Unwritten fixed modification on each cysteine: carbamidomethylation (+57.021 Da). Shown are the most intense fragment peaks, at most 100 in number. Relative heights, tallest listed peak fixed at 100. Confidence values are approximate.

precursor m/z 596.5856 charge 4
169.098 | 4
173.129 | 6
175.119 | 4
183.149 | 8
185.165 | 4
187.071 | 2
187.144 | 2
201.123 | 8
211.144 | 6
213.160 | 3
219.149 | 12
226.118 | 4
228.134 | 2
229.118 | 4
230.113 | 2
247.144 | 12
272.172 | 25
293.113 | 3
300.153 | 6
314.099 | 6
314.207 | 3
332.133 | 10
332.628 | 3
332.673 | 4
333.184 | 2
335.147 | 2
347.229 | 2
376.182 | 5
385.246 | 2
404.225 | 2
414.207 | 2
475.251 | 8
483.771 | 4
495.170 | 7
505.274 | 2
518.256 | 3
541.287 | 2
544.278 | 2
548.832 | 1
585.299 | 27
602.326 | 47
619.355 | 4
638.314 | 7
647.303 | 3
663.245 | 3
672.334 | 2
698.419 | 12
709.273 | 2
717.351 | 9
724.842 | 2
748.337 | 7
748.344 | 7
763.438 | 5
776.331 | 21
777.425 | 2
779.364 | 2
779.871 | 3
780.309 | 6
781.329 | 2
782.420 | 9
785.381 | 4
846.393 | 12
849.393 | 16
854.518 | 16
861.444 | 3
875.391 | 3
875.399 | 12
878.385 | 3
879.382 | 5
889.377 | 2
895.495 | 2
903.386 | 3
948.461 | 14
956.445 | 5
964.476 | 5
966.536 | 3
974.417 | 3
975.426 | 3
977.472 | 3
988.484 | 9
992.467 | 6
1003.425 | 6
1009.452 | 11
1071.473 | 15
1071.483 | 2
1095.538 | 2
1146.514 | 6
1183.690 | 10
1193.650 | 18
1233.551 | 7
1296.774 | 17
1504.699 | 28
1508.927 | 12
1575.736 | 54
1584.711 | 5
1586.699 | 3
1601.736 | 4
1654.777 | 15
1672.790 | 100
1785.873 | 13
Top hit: HDSHADIVLVISNKPGVQGLKR (confidence 0.90)
Precursor mass error: +0.0 ppm; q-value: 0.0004; Taxon: Nematostella vectensis; Neutral mass: 2382.313 Da
Ion assignments: 175.119 = y1, 544.278 = b10++, 548.832 = y10++, 663.245 = b6, 698.419 = y13++, 748.337 = a7, 776.331 = b7, 854.518 = y8, 875.399 = b8, 988.484 = b9, 1183.690 = y11, 1296.774 = y12, 1508.927 = y14

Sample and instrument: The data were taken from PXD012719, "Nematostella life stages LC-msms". Taxon: Nematostella vectensis. The protein sample was treated with trypsin for digestion. The experiment used Q Exactive as its mass spectrometer. Charge deconvolution was applied to those fragments whose charge was readable.